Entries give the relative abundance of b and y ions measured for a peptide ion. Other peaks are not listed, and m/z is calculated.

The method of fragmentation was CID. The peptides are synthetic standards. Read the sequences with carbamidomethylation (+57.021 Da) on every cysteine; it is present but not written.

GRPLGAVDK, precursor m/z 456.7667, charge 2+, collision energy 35
```text
766.421, int 100 "b8"
651.394, int 87 "b7"
699.404, int 49 "y7"
262.140, int 40 "y2"
552.325, int 35 "b6"
214.130, int 16 "b2"
147.113, int 16 "y1"
350.205, int 10 "y7^2+"
489.267, int 8 "y5"
361.208, int 8 "y3"
245.137, int 8 "y5^2+"
424.267, int 8 "b4"
481.288, int 5 "b5"
383.714, int 4 "b8^2+"
326.200, int 4 "b7^2+"
276.666, int 3 "b6^2+"
432.245, int 3 "y4"
428.256, int 2 "y8^2+"
602.351, int 2 "y6"
311.183, int 1 "b3"
241.148, int 1 "b5^2+"
```

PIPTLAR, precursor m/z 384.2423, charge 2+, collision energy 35
```text
557.341, int 100 "y5"
211.144, int 34 "b2"
279.174, int 12 "y5^2+"
460.288, int 1 "y4"
335.716, int 1 "y6^2+"
359.240, int 1 "y3"
246.156, int 1 "y2"
175.119, int 1 "y1"
308.197, int 1 "b3"
670.425, int 1 "y6"
593.366, int 1 "b6"
522.329, int 1 "b5"
409.245, int 1 "b4"
230.648, int 1 "y4^2+"
```

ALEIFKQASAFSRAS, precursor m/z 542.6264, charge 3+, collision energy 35
```text
721.375, int 100 "y13^2+"
567.289, int 97 "y5"
760.915, int 62 "b14^2+"
725.358, int 60 "y7"
725.396, int 60 "b13^2+"
420.220, int 43 "y4"
638.326, int 37 "y6"
603.830, int 31 "b11^2+"
600.312, int 26 "y11^2+"
494.777, int 26 "b9^2+"
656.854, int 21 "y12^2+"
451.261, int 16 "b8^2+"
530.295, int 16 "b10^2+"
284.148, int 13 "y5^2+"
314.171, int 12 "b3"
427.255, int 12 "b4"
333.188, int 11 "y3"
185.128, int 11 "b2"
574.324, int 10 "b5"
1059.583, int 9 "b10"
901.514, int 8 "b8"
319.666, int 7 "y6^2+"
415.742, int 6 "b7^2+"
988.546, int 6 "b9"
363.182, int 6 "y7^2+"
830.477, int 5 "b7"
526.778, int 3 "y10^2+"
702.419, int 3 "b6"
462.730, int 3 "y9^2+"
398.701, int 3 "y8^2+"
796.395, int 3 "y8"
177.087, int 1 "y2"
351.713, int 1 "b6^2+"
924.453, int 1 "y9"
777.917, int 1 "y14^2+"
167.098, int 1 "y3^2+"
```

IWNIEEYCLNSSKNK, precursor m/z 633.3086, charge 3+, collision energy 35
```text
799.878, int 100 "y13^2+"
892.917, int 23 "y14^2+"
686.314, int 15 "y11^2+"
742.856, int 14 "y12^2+"
300.171, int 11 "b2"
621.793, int 4 "y10^2+"
414.214, int 4 "b3"
527.298, int 2 "b4"
677.358, int 2 "y6"
557.271, int 2 "y9^2+"
475.740, int 1 "y8^2+"
476.283, int 1 "y4"
790.442, int 1 "y7"
876.406, int 1 "b14^2+"
950.472, int 1 "y8"
261.156, int 1 "y2"
785.383, int 1 "b6"
563.315, int 1 "y5"
656.340, int 1 "b5"
389.251, int 1 "y3"
282.161, int 1 "y5^2+"
819.385, int 1 "b13^2+"
395.725, int 1 "y7^2+"
1108.477, int 1 "b8"
1113.536, int 1 "y9"
339.182, int 1 "y6^2+"
948.446, int 1 "b7"
1371.621, int 1 "y11"
1242.578, int 1 "y10"
1509.668, int 1 "b12"
195.129, int 1 "y3^2+"
```

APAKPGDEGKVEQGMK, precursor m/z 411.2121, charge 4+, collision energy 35
```text
393.872, int 100 "b12^3+"
524.268, int 47 "y15^3+"
491.917, int 27 "y14^3+"
637.806, int 14 "y12^2+"
503.255, int 2 "y9^2+"
169.097, int 2 "b2"
438.734, int 1 "y8^2+"
468.238, int 1 "y13^3+"
393.189, int 1 "y11^3+"
682.844, int 1 "b14^2+"
383.690, int 1 "b8^2+"
476.248, int 1 "b10^2+"
522.303, int 1 "b6"
499.245, int 1 "b15^3+"
346.176, int 1 "y6^2+"
319.169, int 1 "b7^2+"
425.540, int 1 "y12^3+"
463.233, int 1 "y4"
368.229, int 1 "b4"
147.113, int 1 "y1"
374.182, int 1 "y10^3+"
317.835, int 1 "b10^3+"
589.280, int 1 "y11^2+"
592.276, int 1 "y5"
335.175, int 1 "y3"
701.853, int 1 "y13^2+"
691.344, int 1 "y6"
436.558, int 1 "b13^3+"
590.304, int 1 "b12^2+"
737.372, int 1 "y14^2+"
261.655, int 1 "b6^2+"
240.134, int 1 "b3"
465.282, int 1 "b5"
233.145, int 1 "b5^2+"
335.839, int 1 "y9^3+"
278.153, int 1 "y2"
654.333, int 1 "b13^2+"
455.565, int 1 "b14^3+"
184.618, int 1 "b4^2+"
876.461, int 1 "y8"
823.394, int 1 "b9"
232.120, int 1 "y4^2+"
412.201, int 1 "b9^2+"
766.373, int 1 "b8"
```

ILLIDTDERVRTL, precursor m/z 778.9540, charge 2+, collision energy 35
```text
722.412, int 100 "y12^2+"
495.272, int 65 "y8^2+"
387.235, int 46 "y6^2+"
662.883, int 25 "b11^2+"
644.420, int 19 "y5"
713.407, int 13 "b12^2+"
665.870, int 12 "y11^2+"
340.259, int 12 "b3"
488.319, int 9 "y4"
1069.589, int 8 "b9"
989.537, int 7 "y8"
609.328, int 6 "y10^2+"
773.463, int 6 "y6"
568.370, int 5 "b5"
552.786, int 5 "y9^2+"
389.251, int 5 "y3"
227.175, int 4 "b2"
1104.564, int 4 "y9"
1168.657, int 3 "b10"
784.445, int 3 "b7"
453.344, int 3 "b4"
913.488, int 2 "b8"
669.418, int 2 "b6"
888.490, int 2 "y7"
1217.648, int 2 "y10"
1330.733, int 1 "y11"
444.749, int 1 "y7^2+"
535.298, int 1 "b9^2+"
233.150, int 1 "y2"
1425.806, int 1 "b12"
```